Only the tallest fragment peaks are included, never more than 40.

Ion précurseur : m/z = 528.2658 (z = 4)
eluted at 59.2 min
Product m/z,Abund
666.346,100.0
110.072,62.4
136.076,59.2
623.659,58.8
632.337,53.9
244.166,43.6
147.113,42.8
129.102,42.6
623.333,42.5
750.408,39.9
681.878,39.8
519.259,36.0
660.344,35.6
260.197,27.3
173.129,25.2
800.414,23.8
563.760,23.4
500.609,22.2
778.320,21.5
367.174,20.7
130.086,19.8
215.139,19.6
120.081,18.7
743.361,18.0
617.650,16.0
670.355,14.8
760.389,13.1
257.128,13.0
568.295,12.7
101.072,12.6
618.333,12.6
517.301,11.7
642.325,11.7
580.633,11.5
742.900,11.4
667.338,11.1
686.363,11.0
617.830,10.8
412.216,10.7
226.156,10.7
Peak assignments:
147.113	y1 +K
244.166	y2 +P
642.325	y10^2
367.174	b3 +HTQ
129.102	y1-H2O
130.086	y1-NH3
226.156	y2-H2O
101.072	Imm-Q
110.072	Imm-H
136.076	Imm-Y
Top hit: HTQPYTVYSNHLYVYPK, 0.90
Formula: C100H140N24O27 | Calculated mass: 2109.0320 Da | Error: +1.0 ppm | Bonds covered: 4 of 16 | Order taken from the database: H1-Q3, P4-V7, Y8-Y15

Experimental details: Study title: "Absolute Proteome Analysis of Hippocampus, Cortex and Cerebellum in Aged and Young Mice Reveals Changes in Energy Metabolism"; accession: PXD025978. The sample was obtained from Mus musculus. Conditions of this sample: strain: C57BL/10J; extract: SDS lysate, MED FASP LysC and trypsin digest. Proteins were digested with trypsin. The fragmentation method was HCD, and the measurements were made on Q Exactive HF.